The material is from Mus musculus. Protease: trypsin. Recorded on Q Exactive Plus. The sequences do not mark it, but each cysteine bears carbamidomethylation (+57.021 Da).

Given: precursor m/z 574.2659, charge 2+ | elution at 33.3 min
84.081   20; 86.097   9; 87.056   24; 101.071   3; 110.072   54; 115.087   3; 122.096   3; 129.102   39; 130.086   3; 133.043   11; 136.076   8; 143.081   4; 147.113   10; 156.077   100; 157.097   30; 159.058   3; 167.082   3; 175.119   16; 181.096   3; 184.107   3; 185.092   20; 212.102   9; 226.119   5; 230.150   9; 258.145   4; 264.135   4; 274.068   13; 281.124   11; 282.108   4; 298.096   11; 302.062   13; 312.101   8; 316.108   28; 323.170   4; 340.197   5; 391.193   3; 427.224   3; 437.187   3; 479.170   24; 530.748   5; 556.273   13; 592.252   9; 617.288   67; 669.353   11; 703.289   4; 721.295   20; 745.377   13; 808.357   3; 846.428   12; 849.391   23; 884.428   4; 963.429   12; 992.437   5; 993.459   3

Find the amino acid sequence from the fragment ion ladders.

Precursor m/z = 574.2659, charge = 2+, neutral mass = 1146.517 Da.

The y ladder begins at 19.018 (water plus a proton) and is read from the C-terminus:
y1 156.077: +137.059 = H
y2 316.108: +160.031 = C(+57.02)
y3 479.170: +163.062 = Y
y4 592.252: +113.082 = L/I
y5 721.295: +129.043 = E
y6 849.391: +128.096 = K
y7 963.429: +114.038 = N
What is left from the last y ion to MH+: 184.10 = a gap (could be P + S, in either order)

From the N-terminus, the b series, with one proton (1.007) as its origin:
b2 185.092: +184.085 = a gap (could be P + S, in either order)
b4 427.224: +242.132 = a gap (could be E + L/I, or K + N, in either order)
b5 556.273: +129.049 = E
b6 669.353: +113.080 = L/I
b8 992.437: +323.084 = a gap (could be C(+57.02) + Y, in either order)
Delta mass, final b ion to full peptide (MH+ minus water): 137.08 = H

Combined: [184.085]NKELYCH. These steps give only the mass of each gap. Each L may be isoleucine.

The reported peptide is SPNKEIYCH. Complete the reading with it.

- SP: calculated 184.085, observed 184.085
The peptide's calculated mass is 1146.513 Da.

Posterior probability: 99%
Assigned peaks:
y1	156.077
imm H	110.072
a2	157.097
y2	316.108
y3	479.170
imm N	87.056
y6	849.391
y5	721.295
b2	185.092
imm K-17	84.081
b5	556.273
y7	963.429
y2-18	298.096
imm C(cam)	133.043
b6	669.353
b3-18	281.124
y4	592.252
internal KE-28	230.150
internal PN	212.102
imm L/I	86.097
imm Y	136.076
y8^2+	530.748
b8	992.437
internal PNK	340.197
y5-18	703.289
internal KE	258.145
b3-17	282.108
internal IYC	437.187
b4	427.224
internal PN-28	184.107
b2-18	167.082